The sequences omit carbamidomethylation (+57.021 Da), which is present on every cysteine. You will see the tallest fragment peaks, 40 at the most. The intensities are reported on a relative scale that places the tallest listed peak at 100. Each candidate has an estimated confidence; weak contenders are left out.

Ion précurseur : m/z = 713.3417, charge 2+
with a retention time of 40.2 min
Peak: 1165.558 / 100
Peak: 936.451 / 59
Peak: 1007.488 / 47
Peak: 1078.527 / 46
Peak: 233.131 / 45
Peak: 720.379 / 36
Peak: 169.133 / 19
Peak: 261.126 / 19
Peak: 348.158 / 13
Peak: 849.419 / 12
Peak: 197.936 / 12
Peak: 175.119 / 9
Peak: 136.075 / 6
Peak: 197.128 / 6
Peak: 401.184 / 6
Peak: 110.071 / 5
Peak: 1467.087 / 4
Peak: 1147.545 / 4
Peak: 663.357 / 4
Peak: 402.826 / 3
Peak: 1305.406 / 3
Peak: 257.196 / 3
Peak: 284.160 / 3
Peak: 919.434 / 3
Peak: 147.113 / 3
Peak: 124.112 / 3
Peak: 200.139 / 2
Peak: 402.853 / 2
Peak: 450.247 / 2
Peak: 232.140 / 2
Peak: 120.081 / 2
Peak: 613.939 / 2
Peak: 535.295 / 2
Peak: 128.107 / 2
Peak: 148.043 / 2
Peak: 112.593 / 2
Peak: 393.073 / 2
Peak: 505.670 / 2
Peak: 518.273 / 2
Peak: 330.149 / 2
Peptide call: M[+15.9949]ISAASEGGANVFR (confidence 99%)
Modified residues: oxidation on M1 | Calculated monoisotopic mass: 1424.6718 Da | Error: -2.1 ppm | Share of listed intensity explained: 83% | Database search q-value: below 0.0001 | Protein match: Aspartate--tRNA ligase, cytoplasmic (G4VJ11) | Species: Schistosoma mansoni | Order not shown by the fragments: M1-I2, G9-A10, N11-F13
Annotation:
  175.119 y1
  535.295 y4
  663.357 y6
  720.379 y7
  849.419 y8
  936.451 y9
  1007.488 y10
  1078.527 y11
  1165.558 y12
  261.126 b2
  348.158 b3
  518.273 y4-NH3
  1147.545 y12-H2O
  197.128 b2-CH4SO
  284.160 b3-CH4SO
  330.149 b3-H2O
  401.184 b4-H2O
  233.131 a2
  120.081 imm F

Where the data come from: The sample originates from Schistosoma mansoni. The sample: material: esophageal fragment of adult worm; time: adult, 45 days after mouse infection. Proteins were digested with trypsin. What were the spectra measured on? Q Exactive HF.